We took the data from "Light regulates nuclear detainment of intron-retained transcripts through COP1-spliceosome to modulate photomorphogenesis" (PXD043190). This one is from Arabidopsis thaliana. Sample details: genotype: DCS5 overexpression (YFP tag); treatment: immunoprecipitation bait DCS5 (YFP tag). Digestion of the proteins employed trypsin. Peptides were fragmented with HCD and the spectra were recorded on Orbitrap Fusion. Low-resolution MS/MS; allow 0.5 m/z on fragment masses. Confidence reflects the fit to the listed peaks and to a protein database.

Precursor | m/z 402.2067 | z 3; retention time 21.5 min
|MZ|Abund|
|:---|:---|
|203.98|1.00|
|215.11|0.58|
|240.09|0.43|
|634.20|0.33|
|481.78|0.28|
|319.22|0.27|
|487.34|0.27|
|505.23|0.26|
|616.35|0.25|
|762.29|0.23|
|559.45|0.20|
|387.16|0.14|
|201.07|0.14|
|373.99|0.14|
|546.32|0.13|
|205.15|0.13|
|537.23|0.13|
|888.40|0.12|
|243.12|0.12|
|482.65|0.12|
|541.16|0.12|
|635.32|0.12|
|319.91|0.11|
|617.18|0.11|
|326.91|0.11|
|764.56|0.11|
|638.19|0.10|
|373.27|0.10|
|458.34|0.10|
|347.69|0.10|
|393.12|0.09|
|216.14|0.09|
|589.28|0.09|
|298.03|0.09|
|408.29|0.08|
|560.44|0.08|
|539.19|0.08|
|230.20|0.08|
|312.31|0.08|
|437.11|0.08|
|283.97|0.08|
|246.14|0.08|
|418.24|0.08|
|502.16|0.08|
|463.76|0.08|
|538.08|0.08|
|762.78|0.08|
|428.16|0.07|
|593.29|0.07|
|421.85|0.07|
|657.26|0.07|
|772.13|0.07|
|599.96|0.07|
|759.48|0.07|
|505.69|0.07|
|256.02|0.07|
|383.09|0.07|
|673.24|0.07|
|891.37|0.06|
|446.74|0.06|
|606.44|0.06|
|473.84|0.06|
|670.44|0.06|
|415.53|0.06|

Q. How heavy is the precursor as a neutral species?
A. Using (m/z − 1.00728) × 3, the mass is 1203.598 Da.

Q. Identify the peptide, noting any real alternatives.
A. LEAEKESVDGK (99%)

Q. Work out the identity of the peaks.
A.
y2: 203.98
a2: 215.11
y6: 634.20
y9(2+): 481.78
y3: 319.22
y5: 505.23
y7: 762.29
y10(2+): 546.32
b2: 243.12
y6 13C: 635.32
y4: 418.24
y8: 891.37

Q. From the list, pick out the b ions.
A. b2.

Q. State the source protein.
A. TSK-associating protein 1 (TSA1, F4ICX9), residues 692 to 702; it is shared, with other genes numbering 3.

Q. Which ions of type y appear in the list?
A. y2, y3, y4, y5, y6, y7, y8, y9 and y10.

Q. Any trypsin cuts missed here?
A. Missed sites: 1, after K5.